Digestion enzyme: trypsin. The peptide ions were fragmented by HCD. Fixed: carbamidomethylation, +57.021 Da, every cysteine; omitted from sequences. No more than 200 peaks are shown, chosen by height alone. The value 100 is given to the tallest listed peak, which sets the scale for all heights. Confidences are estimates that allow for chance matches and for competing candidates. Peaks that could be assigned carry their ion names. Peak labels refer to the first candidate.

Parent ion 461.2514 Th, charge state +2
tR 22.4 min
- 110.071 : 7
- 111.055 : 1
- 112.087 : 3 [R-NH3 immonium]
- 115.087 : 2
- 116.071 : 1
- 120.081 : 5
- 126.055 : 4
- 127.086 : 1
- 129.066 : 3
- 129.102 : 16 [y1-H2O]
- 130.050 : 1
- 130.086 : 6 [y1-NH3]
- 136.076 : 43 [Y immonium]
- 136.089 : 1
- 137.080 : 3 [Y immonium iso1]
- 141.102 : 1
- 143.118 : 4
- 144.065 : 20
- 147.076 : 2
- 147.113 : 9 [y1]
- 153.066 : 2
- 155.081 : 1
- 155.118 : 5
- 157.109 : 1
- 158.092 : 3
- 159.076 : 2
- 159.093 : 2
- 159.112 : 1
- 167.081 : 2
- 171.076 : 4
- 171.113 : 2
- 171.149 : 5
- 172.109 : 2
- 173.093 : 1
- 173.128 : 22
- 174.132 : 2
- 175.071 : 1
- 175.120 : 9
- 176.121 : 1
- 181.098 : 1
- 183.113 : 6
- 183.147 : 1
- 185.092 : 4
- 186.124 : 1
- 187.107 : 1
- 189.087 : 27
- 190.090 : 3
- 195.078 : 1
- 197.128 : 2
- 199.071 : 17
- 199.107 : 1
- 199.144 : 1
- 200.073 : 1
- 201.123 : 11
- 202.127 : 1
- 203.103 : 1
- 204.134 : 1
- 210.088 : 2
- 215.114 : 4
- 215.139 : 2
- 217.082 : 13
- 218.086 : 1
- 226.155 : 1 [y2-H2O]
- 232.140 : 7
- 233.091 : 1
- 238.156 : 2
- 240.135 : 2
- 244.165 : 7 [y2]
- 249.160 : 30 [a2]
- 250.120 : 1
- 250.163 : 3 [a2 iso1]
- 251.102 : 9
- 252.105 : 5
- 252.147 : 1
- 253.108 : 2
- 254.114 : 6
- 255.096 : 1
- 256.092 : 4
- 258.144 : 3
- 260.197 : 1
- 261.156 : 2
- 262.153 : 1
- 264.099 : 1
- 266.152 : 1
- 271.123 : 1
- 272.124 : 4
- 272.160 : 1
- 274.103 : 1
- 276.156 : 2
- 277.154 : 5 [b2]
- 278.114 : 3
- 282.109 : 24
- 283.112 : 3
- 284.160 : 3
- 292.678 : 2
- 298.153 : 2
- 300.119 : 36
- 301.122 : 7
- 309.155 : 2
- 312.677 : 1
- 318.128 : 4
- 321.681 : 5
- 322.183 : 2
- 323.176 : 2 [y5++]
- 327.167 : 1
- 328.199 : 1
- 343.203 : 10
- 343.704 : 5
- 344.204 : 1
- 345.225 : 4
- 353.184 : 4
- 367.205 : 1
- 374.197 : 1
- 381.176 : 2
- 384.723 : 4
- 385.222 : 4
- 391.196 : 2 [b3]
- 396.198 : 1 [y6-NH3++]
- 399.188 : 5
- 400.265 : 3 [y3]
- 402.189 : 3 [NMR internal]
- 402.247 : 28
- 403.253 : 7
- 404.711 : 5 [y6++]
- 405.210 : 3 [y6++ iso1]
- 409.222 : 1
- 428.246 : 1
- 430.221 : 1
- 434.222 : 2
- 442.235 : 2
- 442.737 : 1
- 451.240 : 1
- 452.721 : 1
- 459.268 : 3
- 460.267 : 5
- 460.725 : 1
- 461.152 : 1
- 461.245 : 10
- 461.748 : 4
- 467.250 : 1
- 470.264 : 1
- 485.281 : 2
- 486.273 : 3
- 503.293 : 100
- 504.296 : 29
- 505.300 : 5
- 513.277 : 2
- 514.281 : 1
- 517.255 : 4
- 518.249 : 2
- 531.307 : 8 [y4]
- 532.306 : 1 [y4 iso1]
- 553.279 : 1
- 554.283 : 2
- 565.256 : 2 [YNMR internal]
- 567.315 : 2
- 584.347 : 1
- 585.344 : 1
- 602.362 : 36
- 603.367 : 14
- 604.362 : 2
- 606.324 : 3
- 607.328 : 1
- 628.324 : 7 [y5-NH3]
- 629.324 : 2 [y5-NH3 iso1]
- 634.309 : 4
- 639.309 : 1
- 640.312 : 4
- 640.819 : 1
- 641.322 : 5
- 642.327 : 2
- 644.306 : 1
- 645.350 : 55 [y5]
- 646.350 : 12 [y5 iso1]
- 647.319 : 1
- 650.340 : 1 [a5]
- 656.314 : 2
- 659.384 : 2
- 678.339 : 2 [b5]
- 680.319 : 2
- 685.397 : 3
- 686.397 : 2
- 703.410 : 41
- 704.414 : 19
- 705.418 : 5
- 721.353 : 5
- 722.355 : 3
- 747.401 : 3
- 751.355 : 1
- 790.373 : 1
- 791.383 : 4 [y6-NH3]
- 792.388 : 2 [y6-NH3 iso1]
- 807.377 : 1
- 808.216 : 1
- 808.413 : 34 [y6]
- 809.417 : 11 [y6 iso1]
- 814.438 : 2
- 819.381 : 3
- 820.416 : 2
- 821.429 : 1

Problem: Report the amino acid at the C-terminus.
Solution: That is lysine (K).

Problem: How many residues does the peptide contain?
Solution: 7 residues.

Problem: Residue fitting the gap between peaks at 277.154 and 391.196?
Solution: The spacing of 114.042 matches asparagine (N), whose residue mass is 114.043.

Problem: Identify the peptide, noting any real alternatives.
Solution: LYNMRPK, 0.99

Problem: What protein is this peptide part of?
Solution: Inositol 1,4,5-trisphosphate-gated calcium channel ITPR1 (ITPR1, Q14643, Homo sapiens), residues 2121 to 2127; it is shared, with other genes numbering 1.

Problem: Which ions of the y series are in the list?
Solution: y1, y2, y3, y4, y5 and y6.